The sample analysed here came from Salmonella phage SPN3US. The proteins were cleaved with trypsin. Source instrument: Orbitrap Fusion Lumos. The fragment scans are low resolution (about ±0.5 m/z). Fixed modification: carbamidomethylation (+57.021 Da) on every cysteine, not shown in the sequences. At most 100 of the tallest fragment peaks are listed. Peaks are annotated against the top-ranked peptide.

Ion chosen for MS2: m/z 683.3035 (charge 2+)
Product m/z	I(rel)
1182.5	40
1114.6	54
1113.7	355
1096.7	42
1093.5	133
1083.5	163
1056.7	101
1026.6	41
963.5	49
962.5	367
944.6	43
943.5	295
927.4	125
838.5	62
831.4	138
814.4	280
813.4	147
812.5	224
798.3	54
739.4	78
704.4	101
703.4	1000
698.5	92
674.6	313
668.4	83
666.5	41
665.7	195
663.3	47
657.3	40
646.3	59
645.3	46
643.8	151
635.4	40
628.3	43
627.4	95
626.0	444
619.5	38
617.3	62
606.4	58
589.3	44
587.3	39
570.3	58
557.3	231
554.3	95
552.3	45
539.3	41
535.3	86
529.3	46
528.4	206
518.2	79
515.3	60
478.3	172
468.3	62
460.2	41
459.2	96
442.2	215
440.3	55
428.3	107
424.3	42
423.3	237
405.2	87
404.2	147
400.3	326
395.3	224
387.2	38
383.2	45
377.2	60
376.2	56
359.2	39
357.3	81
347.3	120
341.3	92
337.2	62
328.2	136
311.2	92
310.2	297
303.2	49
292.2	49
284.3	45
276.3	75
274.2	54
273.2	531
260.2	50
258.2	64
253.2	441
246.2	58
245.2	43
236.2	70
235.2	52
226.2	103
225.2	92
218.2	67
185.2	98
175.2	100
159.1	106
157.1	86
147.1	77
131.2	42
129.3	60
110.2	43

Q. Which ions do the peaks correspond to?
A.
| m/z | ion |
|---|---|
| 131.2 | a2 |
| 147.1 | y1 |
| 159.1 | b2 |
| 245.2 | a3 |
| 258.2 | y2-H2O |
| 273.2 | b3 |
| 276.3 | y2 |
| 347.3 | y3 |
| 376.2 | a4 |
| 387.2 | b4-NH3 |
| 404.2 | b4 |
| 478.3 | y4 |
| 518.2 | b5-NH3 |
| 535.3 | b5 |
| 589.3 | y5-NH3 |
| 606.4 | y5 |
| 645.3 | b6-H2O |
| 646.3 | b6-NH3 |
| 663.3 | b6 |
| 674.6 | precursor-H2O++ |
| 703.4 | y6 |
| 704.4 | y6 M+1 |
| 814.4 | y7-NH3 |
| 831.4 | y7 |
| 962.5 | y8 |
| 963.5 | y8 M+1 |
| 1093.5 | y9 |

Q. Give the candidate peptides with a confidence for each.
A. TGNMMQPQMAEK (confident)

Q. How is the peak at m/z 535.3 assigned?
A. The signal at m/z 535.3 is annotated b5: the first 5 residues (TGNMM), charge 1+.

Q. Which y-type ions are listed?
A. y1, y2, y3, y4, y5, y6, y7, y8 and y9.

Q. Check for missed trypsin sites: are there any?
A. It has none.

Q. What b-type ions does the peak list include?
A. b2, b3, b4, b5 and b6.